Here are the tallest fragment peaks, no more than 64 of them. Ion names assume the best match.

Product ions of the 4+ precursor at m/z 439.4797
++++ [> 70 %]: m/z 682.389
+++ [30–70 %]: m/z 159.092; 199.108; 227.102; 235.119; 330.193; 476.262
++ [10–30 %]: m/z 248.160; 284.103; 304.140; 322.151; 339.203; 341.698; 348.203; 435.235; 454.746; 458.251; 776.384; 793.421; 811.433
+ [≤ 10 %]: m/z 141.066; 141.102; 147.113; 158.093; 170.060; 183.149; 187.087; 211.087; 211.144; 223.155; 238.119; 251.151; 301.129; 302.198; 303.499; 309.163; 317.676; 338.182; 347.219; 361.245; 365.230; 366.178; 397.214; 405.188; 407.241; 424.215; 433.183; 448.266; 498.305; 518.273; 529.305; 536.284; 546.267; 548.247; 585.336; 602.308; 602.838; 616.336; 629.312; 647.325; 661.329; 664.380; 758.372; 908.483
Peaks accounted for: y1 (147.113); immonium W (159.092); int(PI-CO) (183.149); int(PE-CO) (199.108); int(PI) (211.144); int(HI-CO) (223.155); int(PE) (227.102); b2 (235.119); y2 (248.160); int(HI) (251.151); int(WN) (301.129); y8^3 (303.499); int(PSH-H2O) (304.140); int(PSH) (322.151); b3-H2O (330.193); int(SHI) (338.182); int(PIQ) (339.203); y6^2 (341.698); b3 (348.203); y3 (361.245); y7-H2O^2 (397.214); b7^2 (424.215); int(PSHI) (435.235); a4 (448.266); y8^2 (454.746); b4-H2O (458.251); b4 (476.262); y4 (498.305); int(PSHIT) (536.284); int(PEPSH) (548.247); y5 (585.336); int(PEPSHI) (661.329); y6-H2O (664.380); y6 (682.389); b6-H2O (758.372); b6 (776.384); y7-H2O (793.421); y7 (811.433); y8 (908.483)
Hits:
1. HPIQWNAPEPSHITK	99%
Modified residues: none | Elemental formula: C80H119N23O22 | Precursor mass error: -0.2 ppm | Matched intensity: 81% | Bond coverage: 12 of 14 | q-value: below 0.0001 | From protein: Fibronectin (Fn1, P11276) | Residues: 626-640 | Protein's organism: Mus musculus | Observed mass: 1753.890 Da

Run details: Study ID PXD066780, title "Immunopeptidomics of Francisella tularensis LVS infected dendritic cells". The experiment did not involve protease digestion of the sample. MS instrument: Q Exactive.